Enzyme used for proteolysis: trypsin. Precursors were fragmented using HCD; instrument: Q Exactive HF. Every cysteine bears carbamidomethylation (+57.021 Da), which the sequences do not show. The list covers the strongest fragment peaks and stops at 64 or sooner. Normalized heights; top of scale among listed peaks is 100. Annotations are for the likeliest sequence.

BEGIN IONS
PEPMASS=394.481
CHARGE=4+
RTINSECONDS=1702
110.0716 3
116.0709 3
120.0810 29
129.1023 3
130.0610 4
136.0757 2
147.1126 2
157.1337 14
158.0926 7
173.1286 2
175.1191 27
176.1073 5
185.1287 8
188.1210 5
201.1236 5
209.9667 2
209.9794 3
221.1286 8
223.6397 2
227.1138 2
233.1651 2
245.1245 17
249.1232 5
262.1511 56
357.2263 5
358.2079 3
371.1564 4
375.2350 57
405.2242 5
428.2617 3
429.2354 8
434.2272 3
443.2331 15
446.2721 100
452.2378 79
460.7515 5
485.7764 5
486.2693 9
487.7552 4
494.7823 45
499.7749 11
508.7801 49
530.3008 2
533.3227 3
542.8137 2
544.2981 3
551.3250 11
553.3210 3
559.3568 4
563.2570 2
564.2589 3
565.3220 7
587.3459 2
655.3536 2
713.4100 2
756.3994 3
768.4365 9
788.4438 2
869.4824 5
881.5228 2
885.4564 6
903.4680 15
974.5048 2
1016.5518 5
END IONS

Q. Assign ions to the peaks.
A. 120.08 (imm(F)) | 157.13 (int. LA-CO) | 158.09 (y1-NH3) | 173.13 (int. IS-CO) | 175.12 (y1) | 185.13 (int. LA) | 188.12 (y3^2) | 201.12 (int. IS) | 221.13 (a2) | 223.64 (y4^2) | 245.12 (y2-NH3) | 249.12 (b2) | 262.15 (y2) | 357.23 (y3-H2O) | 358.21 (y3-NH3) | 371.16 (int. PTGD) | 375.24 (y3) | 405.22 (b3) | 428.26 (y4-H2O) | 443.23 (b8-H2O^2) | 446.27 (y4) | 452.24 (b8^2) | 499.77 (b9-H2O^2) | 508.78 (b9^2) | 533.32 (b4) | 559.36 (y5) | 565.32 (b10^2) | 713.41 (b6-H2O) | 788.44 (b7) | 885.46 (b8-H2O) | 903.47 (b8) | 1016.55 (b9)

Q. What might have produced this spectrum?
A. FTRKPTGDILAISR - 99%

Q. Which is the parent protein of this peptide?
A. Fructose-1,6-bisphosphate aldolase (fba, Q0KE54), residues 203 to 216.